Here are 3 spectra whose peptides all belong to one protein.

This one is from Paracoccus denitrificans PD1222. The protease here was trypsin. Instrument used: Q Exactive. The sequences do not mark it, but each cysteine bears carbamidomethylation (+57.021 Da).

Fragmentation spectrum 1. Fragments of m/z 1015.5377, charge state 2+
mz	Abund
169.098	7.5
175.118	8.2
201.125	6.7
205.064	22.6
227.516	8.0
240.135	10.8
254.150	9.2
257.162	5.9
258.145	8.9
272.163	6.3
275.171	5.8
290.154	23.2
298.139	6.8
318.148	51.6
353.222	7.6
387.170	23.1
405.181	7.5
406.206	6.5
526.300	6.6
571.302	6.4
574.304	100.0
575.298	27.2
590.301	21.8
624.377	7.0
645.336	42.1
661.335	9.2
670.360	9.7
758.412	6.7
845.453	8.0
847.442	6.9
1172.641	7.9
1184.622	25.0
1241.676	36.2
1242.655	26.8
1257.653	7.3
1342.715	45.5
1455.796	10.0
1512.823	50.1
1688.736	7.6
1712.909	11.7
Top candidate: M[Oxidation]GISLGLTGPLESIAPAMQK - firm, 99%
Ions assigned:
- 275.171: y2
- 406.206: y3
- 574.304: y5
- 645.336: y6
- 758.412: y7
- 845.453: y8
- 1184.622: y11
- 1241.676: y12
- 1342.715: y13
- 1455.796: y14
- 1512.823: y15
- 1712.909: y17
- 205.064: b2
- 318.148: b3
- 405.181: b4
- 257.162: y2-H2O
- 258.145: y2-NH3
- 254.150: b3-CH4SO
- 387.170: b4-H2O
- 670.360: b7-H2O
- 290.154: a3
- 169.098: internal AP
- 201.125: internal IS
- 240.135: internal APA

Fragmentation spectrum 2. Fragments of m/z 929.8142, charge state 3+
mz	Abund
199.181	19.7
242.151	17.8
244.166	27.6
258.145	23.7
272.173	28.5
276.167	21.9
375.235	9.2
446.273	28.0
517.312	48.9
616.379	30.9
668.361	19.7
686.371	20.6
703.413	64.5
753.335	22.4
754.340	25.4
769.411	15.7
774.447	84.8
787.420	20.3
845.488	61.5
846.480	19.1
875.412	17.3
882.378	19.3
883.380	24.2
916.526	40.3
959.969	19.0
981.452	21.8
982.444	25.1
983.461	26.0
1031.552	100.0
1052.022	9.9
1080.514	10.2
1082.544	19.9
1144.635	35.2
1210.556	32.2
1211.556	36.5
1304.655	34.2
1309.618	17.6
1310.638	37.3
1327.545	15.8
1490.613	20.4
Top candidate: LLDGSTVTPVVADNTCIDAAASVAAVTR - firm, 99%
Ions assigned:
- 276.167: y2
- 375.235: y3
- 446.273: y4
- 517.312: y5
- 616.379: y6
- 703.413: y7
- 774.447: y8
- 845.488: y9
- 916.526: y10
- 1031.552: y11
- 1144.635: y12
- 1304.655: y13
- 686.371: b7
- 787.420: b8
- 668.361: b7-H2O
- 769.411: b8-H2O
- 199.181: a2
- 242.151: internal VAA
- 258.145: internal ASV
Another precursor seems to contribute: GMETEVEVVEGMQFDR (2+, m/z 928.41): y6 753.335, y7 882.378, y8 981.452, y9 1080.514

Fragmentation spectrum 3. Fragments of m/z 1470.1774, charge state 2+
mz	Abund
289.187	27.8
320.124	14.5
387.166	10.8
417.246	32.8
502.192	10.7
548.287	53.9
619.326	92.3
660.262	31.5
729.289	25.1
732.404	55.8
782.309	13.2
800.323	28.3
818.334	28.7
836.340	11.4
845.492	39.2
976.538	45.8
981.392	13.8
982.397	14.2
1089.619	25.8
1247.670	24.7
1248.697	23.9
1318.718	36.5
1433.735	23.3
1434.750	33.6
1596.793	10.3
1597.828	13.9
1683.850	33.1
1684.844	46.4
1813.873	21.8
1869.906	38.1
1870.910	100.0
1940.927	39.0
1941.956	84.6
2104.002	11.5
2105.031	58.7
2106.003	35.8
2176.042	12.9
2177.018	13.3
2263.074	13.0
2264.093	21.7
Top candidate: EAGFDGTSAYAGESYDASALMLLAMQAAK - firm, 99%
Ions assigned:
- 289.187: y3
- 417.246: y4
- 548.287: y5
- 619.326: y6
- 732.404: y7
- 845.492: y8
- 976.538: y9
- 1089.619: y10
- 1247.670: y12
- 1318.718: y13
- 1433.735: y14
- 1596.793: y15
- 1683.850: y16
- 1869.906: y18
- 1940.927: y19
- 2104.002: y20
- 836.340: b9
- 387.166: b4-H2O
- 502.192: b5-H2O
- 660.262: b7-H2O
- 818.334: b9-H2O
- 981.392: b10-H2O
- 320.124: internal GFD
- 982.397: b10-H2O iso1
- 1434.750: y14 iso1
- 1684.844: y16 iso1

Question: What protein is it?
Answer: Amino acid/amide ABC transporter substrate-binding protein, HAAT family (Pden_3932, A1B904).

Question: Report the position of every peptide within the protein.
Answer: MGISLGLTGPLESIAPAMQK (25-44), LLDGSTVTPVVADNTCIDAAASVAAVTR (59-86), EAGFDGTSAYAGESYDASALMLLAMQAAK (290-318).

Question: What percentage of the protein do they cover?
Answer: Sequence coverage: 77/394 residues, 20%.